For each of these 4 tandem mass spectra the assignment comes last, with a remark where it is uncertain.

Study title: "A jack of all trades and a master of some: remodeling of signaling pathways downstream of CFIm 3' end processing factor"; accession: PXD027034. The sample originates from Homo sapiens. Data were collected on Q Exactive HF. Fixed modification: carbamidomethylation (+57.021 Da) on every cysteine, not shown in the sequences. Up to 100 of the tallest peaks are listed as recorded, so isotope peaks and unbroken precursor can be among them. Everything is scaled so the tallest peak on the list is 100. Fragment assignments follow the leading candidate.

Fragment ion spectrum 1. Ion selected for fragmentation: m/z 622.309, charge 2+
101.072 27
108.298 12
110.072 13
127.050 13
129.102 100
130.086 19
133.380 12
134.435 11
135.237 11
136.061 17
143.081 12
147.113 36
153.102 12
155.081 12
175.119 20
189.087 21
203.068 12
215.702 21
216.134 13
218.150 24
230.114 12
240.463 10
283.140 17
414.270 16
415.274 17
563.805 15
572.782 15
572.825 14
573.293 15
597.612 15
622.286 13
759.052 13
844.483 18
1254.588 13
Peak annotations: no assignments
Proposed sequence: no confident match

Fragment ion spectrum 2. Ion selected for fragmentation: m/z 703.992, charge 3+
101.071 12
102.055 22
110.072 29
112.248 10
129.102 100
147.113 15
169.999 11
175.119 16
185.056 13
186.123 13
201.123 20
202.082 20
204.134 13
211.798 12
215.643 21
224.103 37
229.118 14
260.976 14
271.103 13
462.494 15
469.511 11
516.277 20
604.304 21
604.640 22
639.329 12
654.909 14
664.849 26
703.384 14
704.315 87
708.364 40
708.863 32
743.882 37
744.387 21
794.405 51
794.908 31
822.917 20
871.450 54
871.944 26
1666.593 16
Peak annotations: no assignments
Proposed sequence: no reliable match

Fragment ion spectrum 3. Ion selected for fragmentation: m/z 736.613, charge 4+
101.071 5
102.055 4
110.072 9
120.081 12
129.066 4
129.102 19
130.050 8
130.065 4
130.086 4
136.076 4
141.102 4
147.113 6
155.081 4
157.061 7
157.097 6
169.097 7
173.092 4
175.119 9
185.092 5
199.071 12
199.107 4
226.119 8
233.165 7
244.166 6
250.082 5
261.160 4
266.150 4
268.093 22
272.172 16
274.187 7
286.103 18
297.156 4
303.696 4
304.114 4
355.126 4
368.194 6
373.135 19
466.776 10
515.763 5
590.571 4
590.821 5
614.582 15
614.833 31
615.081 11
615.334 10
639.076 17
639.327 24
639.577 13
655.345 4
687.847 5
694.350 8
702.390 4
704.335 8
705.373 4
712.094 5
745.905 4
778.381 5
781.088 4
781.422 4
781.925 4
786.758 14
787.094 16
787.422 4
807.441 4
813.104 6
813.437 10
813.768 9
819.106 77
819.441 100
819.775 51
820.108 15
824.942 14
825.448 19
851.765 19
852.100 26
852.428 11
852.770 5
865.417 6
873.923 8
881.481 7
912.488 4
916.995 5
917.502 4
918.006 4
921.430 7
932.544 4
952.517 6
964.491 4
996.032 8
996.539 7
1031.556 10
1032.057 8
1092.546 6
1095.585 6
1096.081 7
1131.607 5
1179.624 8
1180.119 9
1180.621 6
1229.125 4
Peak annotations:
102.055  a1
120.081  F immonium
130.050  b1
175.119  y1
199.071  b2-18
226.119  internal PAG
266.150  internal PPA
274.187  y2
286.103  b3-18
297.156  internal PAGA
304.114  b3
368.194  internal PAGAA
373.135  b4-18
466.776  y8-98(2+)
515.763  y8(2+)
702.390  y12-98(2+)
745.905  y13-98(2+)
824.942  y15-98(2+)
825.448  y15-98(2+) iso1
851.765  y25(3+)
852.100  y25(3+) iso1
852.428  y25(3+) iso2
852.770  y25(3+) iso3
865.417  y15-17(2+)
873.923  y15(2+)
881.481  y16-98(2+)
916.995  y17-98(2+)
917.502  y17-98(2+) iso1
918.006  y17-98(2+) iso2
932.544  y8-98
952.517  y18-98(2+)
996.032  y19-98(2+)
996.539  y19-98(2+) iso1
1031.556  y20-98(2+)
1032.057  y20-98(2+) iso1
1095.585  y22-98(2+)
1096.081  y22-98(2+) iso1
1179.624  y24-98(2+)
1180.119  y24-98(2+) iso1
1180.621  y24-98(2+) iso2
Proposed sequence: [Acetyl]-SSSSPPAGAASAAISASEKVDGFTRKS[Phospho]VR
Conf.: moderate, 65%
Close rivals: [Acetyl]-SSSSPPAGAASAAISASEKVDGFT[Phospho]RKSVR (very weak, 35%)
Too few site-determining ions to place the modification firmly.
From protein: Serine/threonine-protein phosphatase 2A 56 kDa regulatory subunit alpha isoform (PPP2R5A, Q15172)

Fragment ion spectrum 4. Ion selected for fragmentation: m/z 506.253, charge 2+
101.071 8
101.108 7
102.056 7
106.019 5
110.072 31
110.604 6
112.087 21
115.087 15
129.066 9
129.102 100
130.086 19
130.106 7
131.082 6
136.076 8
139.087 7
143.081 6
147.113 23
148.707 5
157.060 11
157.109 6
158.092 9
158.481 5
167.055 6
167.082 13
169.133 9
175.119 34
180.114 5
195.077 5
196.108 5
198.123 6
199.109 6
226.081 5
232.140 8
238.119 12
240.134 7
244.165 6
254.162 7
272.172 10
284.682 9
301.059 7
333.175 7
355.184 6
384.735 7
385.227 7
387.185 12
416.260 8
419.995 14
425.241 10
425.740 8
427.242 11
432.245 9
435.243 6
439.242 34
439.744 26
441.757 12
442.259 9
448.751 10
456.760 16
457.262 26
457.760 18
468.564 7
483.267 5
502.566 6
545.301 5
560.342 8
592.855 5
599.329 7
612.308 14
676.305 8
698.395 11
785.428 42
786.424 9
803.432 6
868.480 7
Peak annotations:
101.108  a1
112.087  R-17 immonium
157.109  y1-18
158.092  y1-17
175.119  y1
198.123  b2-18
199.109  b2-17
416.260  y4
457.262  precursor-98(2+)
457.760  precursor-98(2+) iso1
599.329  y6-98
698.395  y7-98
785.428  y8-98
786.424  y8-98 iso1
Proposed sequence: KSVS[Phospho]NGALR
Conf.: very strong, 98%
Chemical formula: C38H71N14O16P | From protein: Tyrosine-protein phosphatase non-receptor type 14 (PTPN14, Q15678)